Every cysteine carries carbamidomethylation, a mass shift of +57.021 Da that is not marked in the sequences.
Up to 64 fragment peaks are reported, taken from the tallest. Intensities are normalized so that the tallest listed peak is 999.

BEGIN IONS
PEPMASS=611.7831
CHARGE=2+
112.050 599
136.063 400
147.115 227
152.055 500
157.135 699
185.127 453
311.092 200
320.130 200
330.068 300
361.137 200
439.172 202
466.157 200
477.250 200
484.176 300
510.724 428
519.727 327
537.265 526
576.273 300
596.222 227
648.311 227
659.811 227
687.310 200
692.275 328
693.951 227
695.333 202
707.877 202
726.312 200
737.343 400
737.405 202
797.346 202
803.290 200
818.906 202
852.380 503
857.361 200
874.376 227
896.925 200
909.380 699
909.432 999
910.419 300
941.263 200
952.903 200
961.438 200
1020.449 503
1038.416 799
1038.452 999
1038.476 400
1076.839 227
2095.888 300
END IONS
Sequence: ALEGDAEW(kyn)EAK (very likely, 85%)
Calculated mass: 1221.5513 Da
Precursor error: +0.2 ppm
Explained intensity: 38%
Cleavages seen: 7 of 10
Stretches of unproven order: A6-E7, W8-A10
Ions assigned: 147.115 y1 | 157.135 a2 | 185.127 b2 | 510.724 y9-H2O++ | 519.727 y9++ | 537.265 y4 | 576.273 y10++ | 648.311 y5-H2O | 737.343 y6 | 852.380 y7 | 909.380 y8 | 1020.449 y9-H2O | 1038.452 y9

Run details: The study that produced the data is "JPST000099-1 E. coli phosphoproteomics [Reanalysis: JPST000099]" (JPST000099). This sample is of Escherichia coli origin. Sample details: extract: phosphopeptide enrichment. Proteolysis was carried out with trypsin. Instrument used: TripleTOF 5600.